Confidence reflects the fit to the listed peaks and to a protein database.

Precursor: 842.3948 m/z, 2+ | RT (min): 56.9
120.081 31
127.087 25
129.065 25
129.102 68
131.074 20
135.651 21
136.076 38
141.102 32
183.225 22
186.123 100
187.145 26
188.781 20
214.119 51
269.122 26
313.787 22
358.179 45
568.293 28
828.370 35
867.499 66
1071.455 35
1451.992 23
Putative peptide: NVNATIQDMEMRVY
Confidence: 0.85
Modified residues: none
Error: -0.3 ppm
Intensity explained: 38%
Peptide ends: one end was not made by the enzyme
Matched peaks:
- imm(Y), 136.076
- a2, 186.123
- b2, 214.119
- y4, 568.293
- y6, 828.370
- y8, 1071.455

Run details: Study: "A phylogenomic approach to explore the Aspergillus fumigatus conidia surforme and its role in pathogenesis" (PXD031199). Experimental condition: material: conidial surface peptides (trypsin shaving); medium: potato dextrose agar. Peptides were generated by digestion with trypsin. Instrument for these spectra: Q Exactive HF.